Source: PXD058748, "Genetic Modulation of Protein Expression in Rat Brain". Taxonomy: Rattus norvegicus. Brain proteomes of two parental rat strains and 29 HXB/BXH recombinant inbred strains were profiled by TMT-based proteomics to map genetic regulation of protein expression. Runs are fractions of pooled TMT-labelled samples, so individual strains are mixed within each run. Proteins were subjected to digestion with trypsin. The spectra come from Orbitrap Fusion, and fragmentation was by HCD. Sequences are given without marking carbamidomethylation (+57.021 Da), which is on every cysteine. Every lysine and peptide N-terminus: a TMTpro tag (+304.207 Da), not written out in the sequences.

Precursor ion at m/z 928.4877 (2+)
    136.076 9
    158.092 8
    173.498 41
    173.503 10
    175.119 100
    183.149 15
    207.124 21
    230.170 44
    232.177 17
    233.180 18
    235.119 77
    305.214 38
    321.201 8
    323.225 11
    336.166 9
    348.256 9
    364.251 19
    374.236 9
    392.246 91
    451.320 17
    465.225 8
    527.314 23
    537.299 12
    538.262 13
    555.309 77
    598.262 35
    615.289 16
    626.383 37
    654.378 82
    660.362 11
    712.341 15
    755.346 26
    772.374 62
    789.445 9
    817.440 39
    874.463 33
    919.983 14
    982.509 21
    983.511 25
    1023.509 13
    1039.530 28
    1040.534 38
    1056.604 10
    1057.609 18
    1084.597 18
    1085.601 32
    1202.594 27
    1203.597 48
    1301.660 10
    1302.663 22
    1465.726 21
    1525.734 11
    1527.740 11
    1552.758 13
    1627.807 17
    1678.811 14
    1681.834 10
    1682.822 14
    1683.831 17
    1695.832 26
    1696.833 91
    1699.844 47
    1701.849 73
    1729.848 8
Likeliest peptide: SYVYGPIPHTFDR 0.99
Chemical formula: C81[13C]7H127N19[15N]2O23
Calculated monoisotopic mass: 1854.9589 Da
Precursor error: +1.0 ppm
Intensity explained: 54%
Observed mass: 1854.961 Da
Fragment assignments:
- 175.119: y1
- 538.262: y4
- 772.374: y6
- 982.509: y8
- 1039.530: y9
- 1202.594: y10
- 1301.660: y11
- 392.246: b1
- 555.309: b2
- 654.378: b3
- 817.440: b4
- 874.463: b5
- 1084.597: b7
- 158.092: y1-NH3
- 755.346: y6-NH3
- 537.299: b2-H2O
- 364.251: a1
- 527.314: a2
- 626.383: a3
- 789.445: a4
- 1056.604: a7
- 207.124: int(PH-CO)
- 235.119: int(PH)
- 336.166: int(PHT)
- 598.262: int(PHTFD)
- 136.076: imm Y
- 305.214: whole tag
- 983.511: y8+i